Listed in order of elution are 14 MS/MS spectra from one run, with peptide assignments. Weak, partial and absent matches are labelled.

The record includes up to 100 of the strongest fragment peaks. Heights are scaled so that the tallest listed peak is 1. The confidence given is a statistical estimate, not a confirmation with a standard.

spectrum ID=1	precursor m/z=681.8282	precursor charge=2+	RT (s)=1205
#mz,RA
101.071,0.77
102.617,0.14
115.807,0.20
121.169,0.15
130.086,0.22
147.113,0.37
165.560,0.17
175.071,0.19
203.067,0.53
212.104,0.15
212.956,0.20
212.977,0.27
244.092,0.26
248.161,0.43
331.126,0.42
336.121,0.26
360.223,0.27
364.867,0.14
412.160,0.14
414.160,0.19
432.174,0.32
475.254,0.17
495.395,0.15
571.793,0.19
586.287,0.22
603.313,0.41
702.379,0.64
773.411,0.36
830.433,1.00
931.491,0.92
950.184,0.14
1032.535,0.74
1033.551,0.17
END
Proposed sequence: SN(deam)QTTGAVQDNVK
Conf.: near certain
PTMs: deamidation on N2
Matched intensity: 75%
Source protein: Aquaporin-1 (AQP1, P47865)
Protein positions: 41-53
Organism: Bos taurus
Residues whose order the peaks leave open: S1-N2, N11-V12
Peak labels:
imm. Q 101.071
y(1)-NH3 130.086
y(1) 147.113
a(2) 175.071
b(2) 203.067
N(deam)Q internal 244.092
b(3) 331.126
y(3) 360.223
b(4)-H2O 414.160
b(4) 432.174
y(4) 475.254
y(11)-H2O(2+) 571.793
y(5)-NH3 586.287
y(5) 603.313
y(6) 702.379
y(7) 773.411
y(8) 830.433
y(9) 931.491
y(10) 1032.535

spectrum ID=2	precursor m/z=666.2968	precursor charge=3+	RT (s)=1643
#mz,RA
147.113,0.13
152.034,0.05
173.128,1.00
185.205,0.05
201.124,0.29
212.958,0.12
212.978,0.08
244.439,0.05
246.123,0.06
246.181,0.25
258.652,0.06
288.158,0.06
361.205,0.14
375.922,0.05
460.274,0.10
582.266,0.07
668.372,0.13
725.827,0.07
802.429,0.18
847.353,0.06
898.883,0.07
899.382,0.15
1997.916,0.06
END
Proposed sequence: SLSSGDTGEC(triox)TDKAHVDVK
Conf.: likely
Peak labels:
y(1) 147.113
a(2) 173.128
b(2) 201.124
y(2) 246.181
b(3) 288.158
y(3) 361.205
y(4) 460.274
y(10)(2+) 582.266
y(6) 668.372
y(13)(2+) 725.827
y(17)(2+) 898.883
y(17)(2+) M+1 899.382

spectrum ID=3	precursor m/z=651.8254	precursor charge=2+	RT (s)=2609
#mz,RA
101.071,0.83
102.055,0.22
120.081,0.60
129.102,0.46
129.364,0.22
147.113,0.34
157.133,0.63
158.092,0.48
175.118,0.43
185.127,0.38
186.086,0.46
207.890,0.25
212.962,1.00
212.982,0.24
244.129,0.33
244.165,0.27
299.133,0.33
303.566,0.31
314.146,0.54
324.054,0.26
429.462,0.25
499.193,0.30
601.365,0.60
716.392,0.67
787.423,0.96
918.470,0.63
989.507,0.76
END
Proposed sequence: NAQAMAN(deam)ALLER
Conf.: near certain
PTMs: deamidation on N7
Matched intensity: 62%
Source protein: Serine hydroxymethyltransferase, mitochondrial (SHMT2, Q3SZ20)
Protein positions: 357-368
Organism: Bos taurus
Residues whose order the peaks leave open: N1-A2, A8-E11
Peak labels:
imm. Q 101.071
imm. E 102.055
AL-CO internal 157.133
a(2) 158.092
y(1) 175.118
AL internal 185.127
b(2) 186.086
b(3) 314.146
b(5)-NH3 499.193
y(5) 601.365
y(6) 716.392
y(7) 787.423
y(8) 918.470
y(9) 989.507

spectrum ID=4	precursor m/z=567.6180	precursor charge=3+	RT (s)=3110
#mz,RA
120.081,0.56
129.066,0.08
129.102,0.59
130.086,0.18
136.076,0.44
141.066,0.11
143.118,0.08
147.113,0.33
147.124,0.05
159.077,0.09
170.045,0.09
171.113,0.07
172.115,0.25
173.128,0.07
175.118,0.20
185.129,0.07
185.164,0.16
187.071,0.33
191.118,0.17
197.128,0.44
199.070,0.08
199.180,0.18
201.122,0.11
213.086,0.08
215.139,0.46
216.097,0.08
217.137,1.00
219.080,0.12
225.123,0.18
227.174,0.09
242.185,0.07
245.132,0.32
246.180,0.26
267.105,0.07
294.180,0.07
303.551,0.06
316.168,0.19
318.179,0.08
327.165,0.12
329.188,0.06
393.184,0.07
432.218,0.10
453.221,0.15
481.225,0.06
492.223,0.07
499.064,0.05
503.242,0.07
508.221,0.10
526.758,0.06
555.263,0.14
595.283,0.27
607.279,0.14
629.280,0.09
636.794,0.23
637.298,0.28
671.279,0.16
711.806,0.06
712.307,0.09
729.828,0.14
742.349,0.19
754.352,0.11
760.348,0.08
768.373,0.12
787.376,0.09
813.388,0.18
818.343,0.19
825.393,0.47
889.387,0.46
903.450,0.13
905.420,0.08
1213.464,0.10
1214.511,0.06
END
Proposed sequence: LITNSEEVAFYNGNK selected as M+2
Conf.: near certain
PTMs: none
Matched intensity: 27%
Source protein: ATP binding cassette subfamily D member 3 (ABCD3, A0A3Q1LG95)
Protein positions: 272-286
Organism: Bos taurus
Residues whose order the peaks leave open: T3-N4, S5-E7, G13-N14
Peak labels:
imm. F 120.081
y(1)-H2O 129.102
y(1)-NH3 130.086
imm. Y 136.076
y(1) 147.113
a(2) 199.180
b(2) 227.174
y(3) 318.179
y(4) 432.218
y(5) 595.283
y(11)(2+) 629.280
y(6) 742.349
b(7) 787.376
y(7) 813.388

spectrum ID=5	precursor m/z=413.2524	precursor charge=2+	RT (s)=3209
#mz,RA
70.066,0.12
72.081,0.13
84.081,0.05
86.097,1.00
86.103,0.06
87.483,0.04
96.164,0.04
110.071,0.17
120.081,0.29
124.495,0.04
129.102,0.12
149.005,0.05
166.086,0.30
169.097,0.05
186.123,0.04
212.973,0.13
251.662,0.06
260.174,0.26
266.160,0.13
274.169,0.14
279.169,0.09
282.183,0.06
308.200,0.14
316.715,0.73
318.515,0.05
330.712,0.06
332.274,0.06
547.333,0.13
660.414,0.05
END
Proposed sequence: HKPALLF
Conf.: likely
Peak labels:
imm. P 70.066
imm. K-NH3 84.081
imm. L/I 86.097
imm. H 110.071
imm. F 120.081
y(1) 166.086
PA internal 169.097
b(2) 266.160
b(5)(2+) 274.169
y(2) 279.169
b(6)(2+) 330.712
b(5) 547.333
b(6) 660.414

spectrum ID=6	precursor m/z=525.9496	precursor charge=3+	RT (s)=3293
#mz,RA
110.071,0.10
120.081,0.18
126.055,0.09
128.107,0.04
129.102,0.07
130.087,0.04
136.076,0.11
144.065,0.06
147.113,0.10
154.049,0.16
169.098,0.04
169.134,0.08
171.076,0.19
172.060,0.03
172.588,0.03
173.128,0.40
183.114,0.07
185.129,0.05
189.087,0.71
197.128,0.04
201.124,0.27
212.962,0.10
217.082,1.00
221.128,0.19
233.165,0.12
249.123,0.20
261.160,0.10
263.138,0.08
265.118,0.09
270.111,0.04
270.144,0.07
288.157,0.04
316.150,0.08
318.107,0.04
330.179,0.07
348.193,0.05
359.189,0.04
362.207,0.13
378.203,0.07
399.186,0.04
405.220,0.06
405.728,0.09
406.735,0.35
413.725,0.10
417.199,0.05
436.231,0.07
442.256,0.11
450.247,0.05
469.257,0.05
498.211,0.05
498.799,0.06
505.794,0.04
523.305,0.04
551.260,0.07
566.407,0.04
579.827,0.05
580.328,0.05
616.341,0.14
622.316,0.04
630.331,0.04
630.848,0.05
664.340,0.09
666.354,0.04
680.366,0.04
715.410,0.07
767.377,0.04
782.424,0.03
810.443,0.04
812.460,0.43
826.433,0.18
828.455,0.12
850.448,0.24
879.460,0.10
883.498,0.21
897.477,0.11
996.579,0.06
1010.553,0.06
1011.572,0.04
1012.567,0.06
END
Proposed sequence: not identified

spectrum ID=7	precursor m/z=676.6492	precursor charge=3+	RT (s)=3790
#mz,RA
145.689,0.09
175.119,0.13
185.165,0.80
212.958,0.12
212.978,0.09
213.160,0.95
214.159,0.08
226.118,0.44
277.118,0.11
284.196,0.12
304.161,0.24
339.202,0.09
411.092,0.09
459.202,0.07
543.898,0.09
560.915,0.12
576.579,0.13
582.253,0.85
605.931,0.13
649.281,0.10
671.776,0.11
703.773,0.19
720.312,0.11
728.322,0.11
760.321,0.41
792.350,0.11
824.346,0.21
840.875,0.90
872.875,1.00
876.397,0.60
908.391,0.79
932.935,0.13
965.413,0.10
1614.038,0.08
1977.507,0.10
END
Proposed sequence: VLAPQISFGPEM(ox)ASEEER + a sodium ion in place of a proton (+21.982 Da) (site open)
Conf.: very likely
Source protein: Ribosyldihydronicotinamide dehydrogenase [quinone] (NQO2, Q3SZT2)
Protein positions: 184-201
Organism: Bos taurus
Peak labels:
y(1) 175.119
a(2) 185.165
b(2) 213.160
PQ internal 226.118
b(3) 284.196
y(2) 304.161
PQI internal 339.202
y(15)(3+) 582.253
y(16)(3+) 605.931
y(5) 649.281
y(12)-CH4SO(2+) 671.776
y(12)(2+) 703.773
y(6) 720.312
y(13)-CH4SO(2+) 728.322
y(13)(2+) 760.321
y(14)-CH4SO(2+) 792.350
y(14)(2+) 824.346
y(15)-CH4SO(2+) 840.875
y(15)(2+) 872.875
y(16)-CH4SO(2+) 876.397
y(16)(2+) 908.391

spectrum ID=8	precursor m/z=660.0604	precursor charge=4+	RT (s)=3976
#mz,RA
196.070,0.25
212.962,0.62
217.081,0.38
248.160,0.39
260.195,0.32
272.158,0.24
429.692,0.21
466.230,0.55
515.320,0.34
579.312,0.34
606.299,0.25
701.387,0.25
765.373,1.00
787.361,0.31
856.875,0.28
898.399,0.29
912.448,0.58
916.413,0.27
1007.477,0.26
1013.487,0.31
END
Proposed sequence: TGIEQGSNAGYLSESQTFGELAM(ox)TK selected as M+2
Conf.: very likely
PTMs: oxidation on M23
Matched intensity: 63%
Source protein: Trifunctional enzyme subunit alpha, mitochondrial (HADHA, Q3SZ00)
Protein positions: 310-334
Organism: Bos taurus
Residues whose order the peaks leave open: T1-I3, E4-N8, A9-Q16, G19-E20, A22-M23, T24-K25
Peak labels:
SE internal 217.081
y(2) 248.160
b(3) 272.158
y(4) 466.230
y(5) 579.312
y(7) 765.373
b(8) 787.361
b(10)-NH3 898.399
y(8) 912.448
y(17)-NH3(2+) 916.413
y(9) 1013.487

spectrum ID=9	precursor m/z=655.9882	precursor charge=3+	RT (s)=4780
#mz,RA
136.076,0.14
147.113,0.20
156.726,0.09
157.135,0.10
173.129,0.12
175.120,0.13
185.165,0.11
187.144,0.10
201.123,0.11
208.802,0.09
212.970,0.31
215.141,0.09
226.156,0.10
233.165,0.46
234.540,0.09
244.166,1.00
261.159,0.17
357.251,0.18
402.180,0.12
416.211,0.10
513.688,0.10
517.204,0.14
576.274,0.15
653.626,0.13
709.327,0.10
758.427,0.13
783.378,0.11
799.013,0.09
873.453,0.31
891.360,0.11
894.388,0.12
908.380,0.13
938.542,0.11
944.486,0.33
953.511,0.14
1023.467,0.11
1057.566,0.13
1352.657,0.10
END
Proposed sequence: FLDGNEMTLADC(pam)NLLPK selected as M+1
Conf.: near certain
PTMs: propionamide on C12
Matched intensity: 58%
Source protein: Chloride intracellular channel protein 4 (CLIC4, Q9XSA7)
Protein positions: 178-194
Organism: Bos taurus
Residues whose order the peaks leave open: F1-L2, D3-T8, C12-L14
Peak labels:
y(1) 147.113
TL-CO internal 187.144
TL internal 215.141
y(2)-H2O 226.156
a(2) 233.165
y(2) 244.166
b(2) 261.159
y(3) 357.251
C(pam)NL internal 402.180
DC(pam)NL internal 517.204
y(6) 758.427
y(7) 873.453
b(8)-NH3 891.360
b(8) 908.380
y(8) 944.486
y(9) 1057.566

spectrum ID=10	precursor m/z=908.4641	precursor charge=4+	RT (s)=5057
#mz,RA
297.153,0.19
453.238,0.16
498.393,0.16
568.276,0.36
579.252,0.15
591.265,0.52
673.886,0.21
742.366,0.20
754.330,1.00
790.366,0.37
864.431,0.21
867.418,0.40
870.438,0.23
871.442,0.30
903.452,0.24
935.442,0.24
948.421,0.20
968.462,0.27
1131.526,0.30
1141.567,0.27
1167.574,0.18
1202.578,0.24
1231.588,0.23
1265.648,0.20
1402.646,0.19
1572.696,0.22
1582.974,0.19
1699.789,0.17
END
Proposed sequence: QILLGIQELLNEPNIQDPAQAEAYTIYC(pam)QNR selected as M+1
Conf.: toss-up
Peak labels:
PNIQD internal 568.276
y(4) 591.265
y(5) 754.330
y(6) 867.418
y(7) 968.462
y(8) 1131.526
y(9) 1202.578
y(11) 1402.646

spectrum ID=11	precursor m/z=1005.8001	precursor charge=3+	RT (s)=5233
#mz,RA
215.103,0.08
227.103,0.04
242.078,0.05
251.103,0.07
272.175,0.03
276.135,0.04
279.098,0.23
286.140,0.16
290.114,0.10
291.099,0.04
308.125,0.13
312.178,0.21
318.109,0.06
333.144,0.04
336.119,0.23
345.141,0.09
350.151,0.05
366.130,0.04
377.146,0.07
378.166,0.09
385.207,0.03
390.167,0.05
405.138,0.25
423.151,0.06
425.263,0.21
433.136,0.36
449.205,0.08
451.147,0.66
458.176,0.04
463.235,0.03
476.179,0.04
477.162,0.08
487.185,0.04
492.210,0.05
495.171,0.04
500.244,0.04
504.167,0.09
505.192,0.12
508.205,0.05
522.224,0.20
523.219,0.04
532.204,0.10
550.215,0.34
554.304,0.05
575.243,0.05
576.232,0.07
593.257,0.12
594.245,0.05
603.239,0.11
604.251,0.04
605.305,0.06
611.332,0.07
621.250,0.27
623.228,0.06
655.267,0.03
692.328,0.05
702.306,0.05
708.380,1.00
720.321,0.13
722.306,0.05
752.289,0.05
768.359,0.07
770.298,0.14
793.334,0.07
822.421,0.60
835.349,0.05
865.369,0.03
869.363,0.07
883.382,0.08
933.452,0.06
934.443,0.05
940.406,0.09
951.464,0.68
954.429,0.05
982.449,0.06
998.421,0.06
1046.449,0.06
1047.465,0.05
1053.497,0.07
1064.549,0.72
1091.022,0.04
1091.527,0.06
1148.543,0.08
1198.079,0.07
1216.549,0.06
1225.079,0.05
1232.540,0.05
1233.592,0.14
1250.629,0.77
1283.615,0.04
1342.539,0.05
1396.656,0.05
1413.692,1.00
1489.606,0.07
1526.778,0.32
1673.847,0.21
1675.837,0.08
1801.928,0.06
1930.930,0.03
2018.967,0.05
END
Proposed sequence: N(deam)GYDVAVDYSEQFIYWLENPGEIHR
Conf.: near certain
PTMs: deamidation on N1
Matched intensity: 79%
Source protein: Low-density lipoprotein receptor-related protein 2 (LRP2, F1N6H1)
Protein positions: 1776-1800
Organism: Bos taurus
Residues whose order the peaks leave open: N1-Y3, E11-Q12, H24-R25
Peak labels:
DV internal 215.103
YS internal 251.103
QF internal 276.135
YD internal 279.098
DVA internal 286.140
a(3) 308.125
y(2) 312.178
b(3)-H2O 318.109
b(3) 336.119
SEQ internal 345.141
YW internal 350.151
DYS internal 366.130
YDV internal 378.166
DVAV internal 385.207
a(4) 423.151
y(3) 425.263
b(4)-H2O 433.136
YDVA internal 449.205
b(4) 451.147
IYW internal 463.235
SEQF internal 492.210
DYSE internal 495.171
YSEQ internal 508.205
a(5) 522.224
b(5)-H2O 532.204
b(5) 550.215
y(4) 554.304
a(6) 593.257
b(6)-H2O 603.239
y(5) 611.332
b(6) 621.250
a(7) 692.328
b(7)-H2O 702.306
y(6) 708.380
b(7) 720.321
y(7) 822.421
b(8) 835.349
y(8)-H2O 933.452
y(8)-NH3 934.443
y(8) 951.464
b(9) 998.421
y(9) 1064.549
y(17)(2+) 1091.022
y(17)(2+) M+1 1091.527
y(18)(2+) 1148.543
y(19)(2+) 1198.079
y(20)-NH3(2+) 1225.079
y(20)(2+) 1233.592
y(10) 1250.629
b(12) 1342.539
y(11)-NH3 1396.656
y(11) 1413.692
b(13) 1489.606
y(12) 1526.778
y(13) 1673.847
y(15) 1930.930

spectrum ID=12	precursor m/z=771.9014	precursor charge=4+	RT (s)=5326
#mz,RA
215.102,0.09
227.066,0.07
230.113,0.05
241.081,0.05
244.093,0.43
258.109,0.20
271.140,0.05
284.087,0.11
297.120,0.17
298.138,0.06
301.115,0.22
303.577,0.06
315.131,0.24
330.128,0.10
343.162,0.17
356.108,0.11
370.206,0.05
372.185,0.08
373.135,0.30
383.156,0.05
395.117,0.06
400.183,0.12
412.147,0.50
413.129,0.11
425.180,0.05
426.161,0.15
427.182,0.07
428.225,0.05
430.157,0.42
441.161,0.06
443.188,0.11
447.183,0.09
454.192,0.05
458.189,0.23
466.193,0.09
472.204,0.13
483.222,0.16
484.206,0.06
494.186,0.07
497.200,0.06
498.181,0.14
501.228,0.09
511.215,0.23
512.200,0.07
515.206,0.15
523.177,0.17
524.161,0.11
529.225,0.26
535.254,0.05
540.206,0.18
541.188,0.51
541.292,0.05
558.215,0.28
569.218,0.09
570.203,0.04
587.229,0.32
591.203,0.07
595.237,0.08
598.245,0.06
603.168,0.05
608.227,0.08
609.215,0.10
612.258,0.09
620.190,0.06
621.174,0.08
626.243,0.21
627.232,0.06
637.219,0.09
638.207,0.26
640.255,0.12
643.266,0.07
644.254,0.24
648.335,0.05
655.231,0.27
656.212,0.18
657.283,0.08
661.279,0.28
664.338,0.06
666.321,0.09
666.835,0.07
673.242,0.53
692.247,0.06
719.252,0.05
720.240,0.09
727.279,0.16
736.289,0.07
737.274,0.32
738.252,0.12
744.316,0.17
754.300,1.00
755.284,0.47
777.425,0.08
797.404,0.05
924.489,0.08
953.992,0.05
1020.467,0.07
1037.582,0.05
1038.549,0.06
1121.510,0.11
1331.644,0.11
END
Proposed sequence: QLWLWLAEAEQTLGLPITDEQIQEMK selected as M+1
Conf.: long shot
Peak labels:
b(3) 428.225
y(4) 535.254
y(5) 648.335
y(11)(2+) 666.321
y(8) 1020.467
y(9) 1121.510
y(11) 1331.644

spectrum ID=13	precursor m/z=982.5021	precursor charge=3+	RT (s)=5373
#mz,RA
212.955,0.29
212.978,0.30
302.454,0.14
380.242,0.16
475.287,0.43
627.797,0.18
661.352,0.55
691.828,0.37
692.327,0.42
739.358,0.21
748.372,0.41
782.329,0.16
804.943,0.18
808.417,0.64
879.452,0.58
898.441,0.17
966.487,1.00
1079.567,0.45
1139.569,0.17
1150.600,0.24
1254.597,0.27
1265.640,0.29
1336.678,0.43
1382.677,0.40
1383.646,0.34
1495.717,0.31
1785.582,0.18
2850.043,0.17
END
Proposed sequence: SGLTTVSQHDIDQLLADAISAFGESLQK selected as M+1
Conf.: very likely
PTMs: none
Matched intensity: 78%
Source protein: Nucleoporin 205 (NUP205, A0A3Q1N4S4)
Protein positions: 1974-2001
Organism: Bos taurus
Residues whose order the peaks leave open: S1-I11, G23-E24, S25-K28
Peak labels:
y(4) 475.287
b(12)(2+) 627.797
y(6) 661.352
b(13)(2+) 691.828
b(13)(2+) M+1 692.327
b(14)-H2O(2+) 739.358
b(14)(2+) 748.372
y(7) 808.417
y(8) 879.452
y(9) 966.487
y(10) 1079.567
b(11) 1139.569
y(11) 1150.600
b(12) 1254.597
y(12) 1265.640
y(13) 1336.678
b(13) 1382.677
b(14) 1495.717

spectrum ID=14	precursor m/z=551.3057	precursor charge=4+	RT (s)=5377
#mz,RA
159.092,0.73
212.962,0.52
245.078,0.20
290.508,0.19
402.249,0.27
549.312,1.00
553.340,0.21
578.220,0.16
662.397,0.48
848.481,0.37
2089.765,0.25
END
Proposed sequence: APTAVLLSALDETAWLFNLR selected as M+1
Conf.: very likely
PTMs: none
Matched intensity: 74%
Source protein: Xaa-Pro aminopeptidase 2 (XPNPEP2, E1B735)
Protein positions: 232-251
Organism: Bos taurus
Residues whose order the peaks leave open: A1-L6, L7-A14, N18-R20
Peak labels:
imm. W 159.092
DE internal 245.078
y(3) 402.249
y(4) 549.312
b(6) 553.340
y(5) 662.397
y(6) 848.481

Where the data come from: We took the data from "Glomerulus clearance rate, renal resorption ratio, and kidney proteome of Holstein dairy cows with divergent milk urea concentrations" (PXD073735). Sample origin: Bos taurus. Sample details: strain: German Holstein; material: kidney cortex and medulla; medium: total mixed ration, 15% crude protein. Proteins were digested with trypsin. Instrument | Q Exactive HF.